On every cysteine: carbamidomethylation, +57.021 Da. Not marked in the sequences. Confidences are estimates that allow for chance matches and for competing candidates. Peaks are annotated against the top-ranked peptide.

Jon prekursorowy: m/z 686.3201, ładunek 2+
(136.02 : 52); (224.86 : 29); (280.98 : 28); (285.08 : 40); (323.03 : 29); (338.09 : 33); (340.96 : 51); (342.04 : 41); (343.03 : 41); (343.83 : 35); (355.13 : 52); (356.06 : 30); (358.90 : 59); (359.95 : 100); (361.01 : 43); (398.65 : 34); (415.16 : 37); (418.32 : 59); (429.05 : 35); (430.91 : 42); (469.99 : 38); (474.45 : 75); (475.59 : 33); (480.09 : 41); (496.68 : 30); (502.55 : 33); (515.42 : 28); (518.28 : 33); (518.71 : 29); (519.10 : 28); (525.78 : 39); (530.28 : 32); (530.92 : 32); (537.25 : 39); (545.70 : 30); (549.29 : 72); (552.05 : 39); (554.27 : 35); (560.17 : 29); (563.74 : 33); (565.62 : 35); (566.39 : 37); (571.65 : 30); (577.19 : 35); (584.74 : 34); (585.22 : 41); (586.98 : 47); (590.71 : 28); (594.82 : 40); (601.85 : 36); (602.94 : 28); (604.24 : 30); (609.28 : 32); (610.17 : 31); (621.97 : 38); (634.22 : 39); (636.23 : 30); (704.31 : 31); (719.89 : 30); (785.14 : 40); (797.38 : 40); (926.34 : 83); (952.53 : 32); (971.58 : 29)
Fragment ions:
mz,ion
418.32,y4
549.29,y5
926.34,y8
518.71,y9-H2O(2+)
Proposed sequence: LGM(ox)QTM(ox)EMSLAK
Estimated probability: 70%
Next best: LGM(ox)QTMEM(ox)SLAK (confidence 15%)
Protein match: Twitching motility protein (Tery_1747, Q114R7) | Taxon: Trichodesmium erythraeum

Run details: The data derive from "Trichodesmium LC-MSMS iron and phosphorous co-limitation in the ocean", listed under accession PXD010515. The specimen is from Trichodesmium erythraeum IMS101. Sample details: strain: IMS101. The protease here was trypsin. MS used: Orbitrap Fusion. Fragment tolerance: 0.5 m/z.